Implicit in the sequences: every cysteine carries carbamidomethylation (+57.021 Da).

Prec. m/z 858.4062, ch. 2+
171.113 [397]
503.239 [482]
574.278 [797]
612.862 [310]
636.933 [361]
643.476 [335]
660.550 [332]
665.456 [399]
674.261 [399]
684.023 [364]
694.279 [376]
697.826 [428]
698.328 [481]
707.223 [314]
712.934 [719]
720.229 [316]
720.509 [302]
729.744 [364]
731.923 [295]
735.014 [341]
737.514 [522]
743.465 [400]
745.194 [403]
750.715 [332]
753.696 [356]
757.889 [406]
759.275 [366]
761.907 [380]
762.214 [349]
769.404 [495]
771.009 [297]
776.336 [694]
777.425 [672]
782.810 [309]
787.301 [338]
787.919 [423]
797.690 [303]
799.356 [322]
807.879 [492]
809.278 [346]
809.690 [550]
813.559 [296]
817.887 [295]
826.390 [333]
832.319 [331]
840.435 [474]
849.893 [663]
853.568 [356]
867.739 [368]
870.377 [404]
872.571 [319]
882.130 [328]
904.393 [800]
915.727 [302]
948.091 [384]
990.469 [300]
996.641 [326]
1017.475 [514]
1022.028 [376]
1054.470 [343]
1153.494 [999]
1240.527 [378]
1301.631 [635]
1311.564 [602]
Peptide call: TPSEGNLIQSDAPCAR (90%)
Molecular formula: C69H114N22O27S | Bond coverage: 7 of 15 | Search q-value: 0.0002 | Protein: Uncharacterized protein (TGME49_259880, S8F1A2) | Precursor neutral mass: 1714.798 Da
Peak labels:
171.113 [397] = a2+
503.239 [482] = y4+
574.278 [797] = y5+
612.862 [310] = ?
636.933 [361] = ?
643.476 [335] = ?
660.550 [332] = ?
665.456 [399] = ?
674.261 [399] = ?
684.023 [364] = ?
694.279 [376] = ?
697.826 [428] = ?
698.328 [481] = ?
707.223 [314] = ?
712.934 [719] = ?
720.229 [316] = ?
720.509 [302] = ?
729.744 [364] = ?
731.923 [295] = ?
735.014 [341] = ?
737.514 [522] = ?
743.465 [400] = ?
745.194 [403] = ?
750.715 [332] = ?
753.696 [356] = ?
757.889 [406] = ?
759.275 [366] = ?
761.907 [380] = ?
762.214 [349] = ?
769.404 [495] = ?
771.009 [297] = ?
776.336 [694] = y7+
777.425 [672] = ?
782.810 [309] = ?
787.301 [338] = ?
787.919 [423] = ?
797.690 [303] = ?
799.356 [322] = ?
807.879 [492] = y15++
809.278 [346] = ?
809.690 [550] = ?
813.559 [296] = ?
817.887 [295] = ?
826.390 [333] = ?
832.319 [331] = ?
840.435 [474] = ?
849.893 [663] = prec-NH3++
853.568 [356] = ?
867.739 [368] = ?
870.377 [404] = ?
872.571 [319] = ?
882.130 [328] = ?
904.393 [800] = y8+
915.727 [302] = ?
948.091 [384] = ?
990.469 [300] = ?
996.641 [326] = ?
1017.475 [514] = y9+
1022.028 [376] = ?
1054.470 [343] = ?
1153.494 [999] = ?
1240.527 [378] = ?
1301.631 [635] = y12+
1311.564 [602] = ?

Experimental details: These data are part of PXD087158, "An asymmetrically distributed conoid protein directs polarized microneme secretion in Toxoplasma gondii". Species: Toxoplasma gondii ME49. The sample: extract: streptavidin enrichment of biotinylated proteins, in-gel tryptic digest. Digestion: trypsin.